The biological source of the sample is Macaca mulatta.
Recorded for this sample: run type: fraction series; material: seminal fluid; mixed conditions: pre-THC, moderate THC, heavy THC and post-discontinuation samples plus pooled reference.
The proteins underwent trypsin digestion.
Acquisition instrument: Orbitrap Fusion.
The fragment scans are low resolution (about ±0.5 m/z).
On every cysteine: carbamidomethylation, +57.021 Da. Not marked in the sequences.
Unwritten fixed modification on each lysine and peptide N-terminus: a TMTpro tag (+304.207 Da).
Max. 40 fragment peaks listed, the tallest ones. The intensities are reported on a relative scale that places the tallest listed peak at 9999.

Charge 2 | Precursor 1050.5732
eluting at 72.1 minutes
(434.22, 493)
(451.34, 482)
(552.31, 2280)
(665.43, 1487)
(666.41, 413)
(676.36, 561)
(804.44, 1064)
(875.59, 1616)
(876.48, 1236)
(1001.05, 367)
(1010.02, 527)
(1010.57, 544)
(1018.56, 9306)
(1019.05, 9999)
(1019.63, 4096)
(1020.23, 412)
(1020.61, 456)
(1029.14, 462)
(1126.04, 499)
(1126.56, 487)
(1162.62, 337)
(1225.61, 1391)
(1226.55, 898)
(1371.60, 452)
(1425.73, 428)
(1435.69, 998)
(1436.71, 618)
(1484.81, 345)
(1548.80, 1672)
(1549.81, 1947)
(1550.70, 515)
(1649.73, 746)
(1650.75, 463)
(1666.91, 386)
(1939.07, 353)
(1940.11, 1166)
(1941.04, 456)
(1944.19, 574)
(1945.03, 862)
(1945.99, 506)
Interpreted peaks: 451.34 is y(1) +K; 552.31 is y(2) +T; 665.43 is y(3) +I; 875.59 is y(5) +PI; 1666.91 is y(11); 434.22 is b(1) +E; 676.36 is b(3) +LE; 804.44 is b(4) +Q; 1225.61 is b(7) +M(+15.99)CN; 1435.69 is b(9) +PI; 1548.80 is b(10) +I; 1649.73 is b(11) +T; 666.41 is y(3) isotope; 1226.55 is b(7) isotope; 1436.71 is b(9) isotope; 1549.81 is b(10) isotope; 1650.75 is b(11) isotope
Candidates, best first:
1) ELEQM(+15.99)CNPIITK 0.99
Modified residues: oxidation on M5
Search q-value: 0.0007
Measured neutral mass: 2099.132 Da